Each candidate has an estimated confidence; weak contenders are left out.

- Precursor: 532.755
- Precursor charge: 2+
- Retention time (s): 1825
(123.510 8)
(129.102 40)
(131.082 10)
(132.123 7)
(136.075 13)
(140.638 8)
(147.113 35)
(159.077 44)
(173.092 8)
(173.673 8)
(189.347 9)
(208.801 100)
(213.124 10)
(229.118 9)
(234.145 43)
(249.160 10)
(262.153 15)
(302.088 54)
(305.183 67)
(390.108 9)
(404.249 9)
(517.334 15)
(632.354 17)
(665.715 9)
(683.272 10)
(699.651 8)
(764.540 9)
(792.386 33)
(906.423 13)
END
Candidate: TGNC[Carbamidomethyl]DLVASK, probability 0.99
Modified residues: carbamidomethylation on C4; Formula: C42H73N13O17S; Calculated monoisotopic mass: 1063.4968 Da; Cleavages seen: 8 of 9; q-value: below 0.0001; Protein: Bacteriocin immunity protein (BSQ49_01965, A0A3Q8C8P7); Organism: Liquorilactobacillus hordei; Stretches of unproven order: T1-G2
Annotation:
m/z 305.183: y3
m/z 159.077: b2
m/z 234.145: y2
m/z 129.102: y1-H2O
m/z 147.113: y1
m/z 792.386: y7
m/z 632.354: y6
m/z 517.334: y5
m/z 906.423: y8
m/z 131.082: a2
m/z 229.118: int(DL)
m/z 404.249: y4
m/z 390.108: int(NC[Carbamidomethyl]D)

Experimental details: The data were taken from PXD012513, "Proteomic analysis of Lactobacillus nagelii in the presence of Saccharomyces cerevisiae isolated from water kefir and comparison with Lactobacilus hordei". The sample: organism: Liquorilactobacillus hordei; strain: TMW 1.1822; material: whole culture cells; treatment: none (single culture); time: 10 hour; medium: water kefir medium. Proteins were cut into peptides with trypsin. Instrument = Q Exactive HF; fragmentation = HCD.